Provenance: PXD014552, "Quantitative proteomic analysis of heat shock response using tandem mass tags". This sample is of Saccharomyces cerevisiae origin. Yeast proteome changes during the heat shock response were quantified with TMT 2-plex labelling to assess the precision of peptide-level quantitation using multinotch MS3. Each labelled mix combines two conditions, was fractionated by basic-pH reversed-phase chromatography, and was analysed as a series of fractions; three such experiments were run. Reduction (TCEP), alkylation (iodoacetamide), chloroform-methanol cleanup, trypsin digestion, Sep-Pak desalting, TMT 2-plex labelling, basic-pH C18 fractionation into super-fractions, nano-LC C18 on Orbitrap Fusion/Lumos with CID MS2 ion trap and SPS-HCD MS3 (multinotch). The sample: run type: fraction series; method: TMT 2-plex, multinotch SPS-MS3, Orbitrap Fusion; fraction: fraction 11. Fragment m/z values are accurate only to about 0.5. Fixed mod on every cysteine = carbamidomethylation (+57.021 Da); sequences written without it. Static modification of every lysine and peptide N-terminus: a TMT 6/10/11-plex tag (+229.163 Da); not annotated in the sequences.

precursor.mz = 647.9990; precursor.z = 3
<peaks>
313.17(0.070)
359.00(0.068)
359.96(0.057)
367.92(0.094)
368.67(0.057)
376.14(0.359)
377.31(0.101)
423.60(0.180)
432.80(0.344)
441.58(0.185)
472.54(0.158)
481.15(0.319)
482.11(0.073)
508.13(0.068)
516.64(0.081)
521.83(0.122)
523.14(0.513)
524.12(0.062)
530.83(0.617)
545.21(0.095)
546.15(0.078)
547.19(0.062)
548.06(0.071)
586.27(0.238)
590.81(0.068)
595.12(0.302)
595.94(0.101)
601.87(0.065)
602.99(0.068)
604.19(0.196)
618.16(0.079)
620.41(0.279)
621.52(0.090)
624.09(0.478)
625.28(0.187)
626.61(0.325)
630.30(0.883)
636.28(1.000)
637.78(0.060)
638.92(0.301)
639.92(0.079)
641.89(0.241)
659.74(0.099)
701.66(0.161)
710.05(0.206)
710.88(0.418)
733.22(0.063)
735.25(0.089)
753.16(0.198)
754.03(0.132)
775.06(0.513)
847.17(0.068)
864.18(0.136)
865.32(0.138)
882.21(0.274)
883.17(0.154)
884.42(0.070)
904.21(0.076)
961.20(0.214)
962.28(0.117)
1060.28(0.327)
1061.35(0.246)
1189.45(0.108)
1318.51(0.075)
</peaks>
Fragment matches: {"y1": 376.14, "y2": 523.14, "y3": 624.09, "y4": 753.16, "y5": 882.21, "y5^2": 441.58, "y8^2": 548.06, "b3": 545.21, "b5": 733.22, "b6": 847.17, "b7": 904.21, "b8": 961.20, "b8^2": 481.15, "b9": 1060.28, "b9^2": 530.83, "b10": 1189.45, "b10^2": 595.12, "b11": 1318.51, "b11^2": 659.74, "b12^2": 710.05, "y1-17": 359.00, "y4-18": 735.25, "y5-18": 864.18, "b9-18^2": 521.83, "b10-18^2": 586.27, "a4": 618.16, "b8-18^2 or b8-17^2": 472.54, "b12-18^2 or b12-17^2": 701.66, "precursor-18^3": 641.89, "y1+i": 377.31, "y2+i": 524.12, "y3+i": 625.28, "y5+i": 883.17, "b8+i": 962.28, "b9+i": 1061.35}
Interpretation: SVETSNGGVEETM(ox)K (confident)
PTMs: oxidation on M13
Formula: C74[13C]8H138N18[15N]2O31S
Calculated mass: 1940.9767 Da
Mass error: -0.8 ppm
Matched intensity: 53%
Cleavages seen: 10 of 13
Protein: Probable metalloprotease ARX1 (ARX1, Q03862)
Precursor neutral mass: 1940.975 Da